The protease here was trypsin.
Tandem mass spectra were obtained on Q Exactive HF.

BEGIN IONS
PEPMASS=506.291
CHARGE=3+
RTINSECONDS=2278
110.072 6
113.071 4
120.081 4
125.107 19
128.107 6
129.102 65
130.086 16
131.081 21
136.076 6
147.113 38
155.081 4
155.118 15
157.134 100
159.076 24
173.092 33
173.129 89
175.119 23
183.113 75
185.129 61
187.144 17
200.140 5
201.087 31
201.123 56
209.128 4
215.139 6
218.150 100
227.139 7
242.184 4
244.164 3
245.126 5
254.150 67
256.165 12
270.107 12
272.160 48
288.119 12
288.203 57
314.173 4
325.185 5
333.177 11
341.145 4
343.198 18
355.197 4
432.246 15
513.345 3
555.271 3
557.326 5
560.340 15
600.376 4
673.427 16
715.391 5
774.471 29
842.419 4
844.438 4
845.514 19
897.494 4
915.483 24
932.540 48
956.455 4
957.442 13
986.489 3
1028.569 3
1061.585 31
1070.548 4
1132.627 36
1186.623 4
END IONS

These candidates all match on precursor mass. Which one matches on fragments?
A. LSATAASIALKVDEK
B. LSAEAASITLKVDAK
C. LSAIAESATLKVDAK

It's C: LSAIAESATLKVDAK.

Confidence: 0.99
What each peak is: y1 (147.113), y2 (218.150), y3 (333.177), y4 (432.246), y5 (560.340), y6 (673.427), y7 (774.471), y8 (845.514), y9 (932.540), y10 (1061.585), y11 (1132.627), b2 (201.123), b3 (272.160), b9 (844.438), y1-H2O (129.102), y1-NH3 (130.086), y2-H2O (200.140), b2-H2O (183.113), b3-H2O (254.150), a2 (173.129), a3 (244.164), int(SA-CO) (131.081), int(AT-H2O) (155.081), int(AI-CO) (157.134), int(SA) (159.076), int(AT) (173.092), int(AI) (185.129), int(TL-CO) (187.144), int(AE) (201.087), int(TL) (215.139), int(AIA) (256.165), int(AES-H2O) (270.107), int(AES) (288.119), int(IAE) (314.173), int(KVD) (343.198)